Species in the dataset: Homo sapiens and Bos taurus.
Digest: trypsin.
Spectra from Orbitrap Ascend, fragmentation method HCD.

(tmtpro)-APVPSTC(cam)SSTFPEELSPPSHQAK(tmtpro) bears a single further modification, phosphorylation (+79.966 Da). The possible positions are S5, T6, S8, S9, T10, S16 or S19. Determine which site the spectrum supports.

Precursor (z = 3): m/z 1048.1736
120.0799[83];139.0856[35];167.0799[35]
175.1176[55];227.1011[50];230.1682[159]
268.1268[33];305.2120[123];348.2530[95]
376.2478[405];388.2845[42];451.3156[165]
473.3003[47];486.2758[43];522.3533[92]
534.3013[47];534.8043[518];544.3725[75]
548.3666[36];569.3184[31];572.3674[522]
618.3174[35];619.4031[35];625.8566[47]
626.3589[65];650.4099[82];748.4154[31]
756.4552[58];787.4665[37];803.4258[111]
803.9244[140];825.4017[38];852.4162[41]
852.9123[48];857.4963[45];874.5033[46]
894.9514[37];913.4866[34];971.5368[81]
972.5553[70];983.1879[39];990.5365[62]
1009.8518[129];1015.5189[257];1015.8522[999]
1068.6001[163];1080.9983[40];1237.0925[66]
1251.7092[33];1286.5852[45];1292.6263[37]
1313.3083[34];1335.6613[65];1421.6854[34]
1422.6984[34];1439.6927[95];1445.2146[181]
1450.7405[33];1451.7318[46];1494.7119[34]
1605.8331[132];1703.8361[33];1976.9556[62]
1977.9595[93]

y7^2 at 534.8043, y5 at 874.5033 and y7 at 1068.6001 will fit S16 but will not fit S19. The assignment to S16 agrees with y12^2 at 852.4162, b10 at 1292.6263 and b11 at 1439.6927, while the assignment to T10 does not. y12^2 at 852.4162, b10 at 1292.6263 and b11 at 1439.6927 will fit S16 but will not fit S9. The site of modification is S16; the peptide is (tmtpro)-APVPSTC(cam)SSTFPEELS(ph)PPSHQAK(tmtpro).

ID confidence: high
Peak annotations: y1 451.3156, y2 522.3533, y3 650.4099, y4 787.4665, y5 874.5033, y6^2 486.2758, y7 1068.6001, y7^2 534.8043, y12 1703.8361, y12^2 852.4162, b1 376.2478, b2 473.3003, b3 572.3674, b5 756.4552, b6 857.4963, b10 1292.6263, b11 1439.6927, y8-H3PO4^2 569.3184, y9-H3PO4^2 625.8566, y12-H3PO4 1605.8331, y12-H3PO4^2 803.4258, y20-H3PO4^2 1237.0925, b11-H2O 1421.6854, b16-H3PO4 1976.9556, a1 348.2530, a3 544.3725, prec-H3PO4^3 1015.5189, int PE 227.1011, imm(F) 120.0799, intact tag 305.2120, y9-H3PO4^2 13C 626.3589, y12-H3PO4^2 13C 803.9244, y12^2 13C 852.9123, b11-H2O 13C 1422.6984, b16-H3PO4 13C 1977.9595